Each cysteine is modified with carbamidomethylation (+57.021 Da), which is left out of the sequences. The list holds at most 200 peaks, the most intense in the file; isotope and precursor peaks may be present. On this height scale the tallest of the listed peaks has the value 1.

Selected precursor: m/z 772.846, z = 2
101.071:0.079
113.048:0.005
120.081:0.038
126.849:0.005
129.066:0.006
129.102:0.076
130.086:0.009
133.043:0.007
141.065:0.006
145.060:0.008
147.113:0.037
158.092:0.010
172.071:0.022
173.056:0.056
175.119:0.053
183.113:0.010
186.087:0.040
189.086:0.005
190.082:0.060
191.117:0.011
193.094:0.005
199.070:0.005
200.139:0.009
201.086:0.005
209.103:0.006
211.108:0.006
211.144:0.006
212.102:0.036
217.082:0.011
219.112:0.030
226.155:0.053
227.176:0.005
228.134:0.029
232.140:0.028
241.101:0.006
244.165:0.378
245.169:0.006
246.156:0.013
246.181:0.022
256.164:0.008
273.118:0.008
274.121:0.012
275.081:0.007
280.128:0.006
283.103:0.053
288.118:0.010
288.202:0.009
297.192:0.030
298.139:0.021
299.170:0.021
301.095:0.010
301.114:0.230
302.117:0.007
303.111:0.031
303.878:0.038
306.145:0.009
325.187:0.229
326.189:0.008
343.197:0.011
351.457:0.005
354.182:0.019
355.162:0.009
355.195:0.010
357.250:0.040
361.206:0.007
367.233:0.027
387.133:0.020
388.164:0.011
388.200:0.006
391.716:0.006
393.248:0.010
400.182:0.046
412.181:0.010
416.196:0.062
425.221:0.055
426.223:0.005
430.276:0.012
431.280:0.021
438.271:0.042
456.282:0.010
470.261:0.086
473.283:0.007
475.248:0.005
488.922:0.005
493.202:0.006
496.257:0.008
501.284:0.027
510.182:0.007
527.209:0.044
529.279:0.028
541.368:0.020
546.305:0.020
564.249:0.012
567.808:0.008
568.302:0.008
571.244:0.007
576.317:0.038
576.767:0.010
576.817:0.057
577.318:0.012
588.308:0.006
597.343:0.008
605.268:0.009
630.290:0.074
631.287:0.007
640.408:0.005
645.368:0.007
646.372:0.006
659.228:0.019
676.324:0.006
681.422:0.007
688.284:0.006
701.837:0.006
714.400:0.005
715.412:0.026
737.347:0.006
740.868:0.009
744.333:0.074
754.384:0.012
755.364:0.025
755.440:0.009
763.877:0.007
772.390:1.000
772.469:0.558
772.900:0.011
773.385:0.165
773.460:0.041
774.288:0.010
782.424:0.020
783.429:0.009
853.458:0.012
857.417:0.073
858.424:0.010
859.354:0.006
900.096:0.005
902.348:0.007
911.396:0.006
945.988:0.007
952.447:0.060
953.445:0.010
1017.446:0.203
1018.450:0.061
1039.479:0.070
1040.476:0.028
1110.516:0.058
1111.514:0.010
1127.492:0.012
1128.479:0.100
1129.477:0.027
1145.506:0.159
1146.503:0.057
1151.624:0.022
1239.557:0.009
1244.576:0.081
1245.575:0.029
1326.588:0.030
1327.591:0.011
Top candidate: DGQVQCLNCPEPK 0.99
Modifications: only the fixed ones; Chemical formula: C62H101N19O23S2; Theoretical neutral mass: 1543.6759 Da; Backbone bonds with an ion: 10 of 12; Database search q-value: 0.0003; Observed mass: 1543.677 Da; Residues whose order the peaks leave open: D1-G2, P10-E11
Fragment ions: y2+ at 244.165, b3+ at 301.114, y8+ at 1017.446, y9+ at 1145.506, y9-NH3+ at 1128.479, y4+ at 470.261, y10+ at 1244.576, immonium Q at 101.071, y1-H2O+ at 129.102, y6+ at 744.333, y5+ at 630.290, y7+ at 857.417, y8+ M+1 at 1018.450, y9+ M+1 at 1146.503, b2+ at 173.056, b3-H2O+ at 283.103, y2-H2O+ at 226.155, b4+ at 400.182, int. GQ at 186.087, y1+ at 147.113, int. QV at 228.134, y10+ M+1 at 1245.575, y9-NH3+ M+1 at 1129.477, int. CPE at 387.133, int. CL at 274.121, y9-H2O+ at 1127.492, y9-H2O++ at 564.249, int. VQC at 388.164, y3-H2O+ at 355.195, y7+ M+1 at 858.424, int. GQ-CO at 158.092, y1-NH3+ at 130.086, int. QV-CO at 200.139, a2+ at 145.060, a3+ at 273.118, immonium C(cam) at 133.043, b3+ M+1 at 302.117, y5+ M+1 at 631.287, int. NC at 275.081, y2+ M+1 at 245.169

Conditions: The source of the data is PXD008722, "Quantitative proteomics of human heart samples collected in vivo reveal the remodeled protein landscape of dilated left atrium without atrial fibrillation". Species: Homo sapiens. Conditions of this sample: material: right atrium biopsy; clinical group: mitral valve regurgitation; fraction: 12. Protease for the digest: trypsin. Fragmentation by HCD; spectra measured on Q Exactive.